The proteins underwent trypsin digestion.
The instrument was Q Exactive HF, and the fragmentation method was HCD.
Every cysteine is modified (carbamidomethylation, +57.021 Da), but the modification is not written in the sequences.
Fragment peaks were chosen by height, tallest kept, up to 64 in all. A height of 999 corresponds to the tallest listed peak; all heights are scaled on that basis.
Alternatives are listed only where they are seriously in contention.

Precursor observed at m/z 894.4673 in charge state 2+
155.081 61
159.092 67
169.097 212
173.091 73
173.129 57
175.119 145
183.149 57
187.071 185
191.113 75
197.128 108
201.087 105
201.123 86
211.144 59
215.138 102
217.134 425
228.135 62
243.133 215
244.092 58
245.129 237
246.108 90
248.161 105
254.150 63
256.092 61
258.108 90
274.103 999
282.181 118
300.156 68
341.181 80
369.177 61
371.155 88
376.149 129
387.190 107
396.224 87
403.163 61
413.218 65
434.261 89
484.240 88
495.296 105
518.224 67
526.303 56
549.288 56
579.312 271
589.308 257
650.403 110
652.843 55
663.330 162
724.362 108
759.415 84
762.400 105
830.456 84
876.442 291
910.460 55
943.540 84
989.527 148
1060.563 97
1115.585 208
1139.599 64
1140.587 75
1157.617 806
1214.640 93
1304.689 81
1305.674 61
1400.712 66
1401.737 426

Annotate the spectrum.
y2 (248.161) | y4 (434.261) | y5 (549.288) | y6 (663.330) | y7 (762.400) | y8 (876.442) | y9 (989.527) | y10 (1060.563) | y11 (1157.617) | y11++ (579.312) | y12 (1304.689) | y12++ (652.843) | y13 (1401.737) | b3 (274.103) | b4 (387.190) | b5 (484.240) | y11-H2O (1139.599) | y11-NH3 (1140.587) | b3-H2O (256.092) | b4-H2O (369.177) | a3 (246.108) | int(PA) (169.097) | int(VT-CO) (173.129) | int(LP-CO) (183.149) | int(GE) (187.071) | int(VT) (201.123) | int(LP) (211.144) | int(EL-CO) (215.138) | int(PF-CO) (217.134) | int(IN) (228.135) | int(EL) (243.133) | int(PF) (245.129) | int(PAI) (282.181) | int(GEL) (300.156) | int(PAIN) (396.224) | int(PFPA) (413.218) | int(PAINV) (495.296) | int(PFPAI) (526.303)

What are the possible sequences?
SGELPFPAINVNDSVTK, probability 0.99

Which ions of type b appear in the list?
b3, b4 and b5.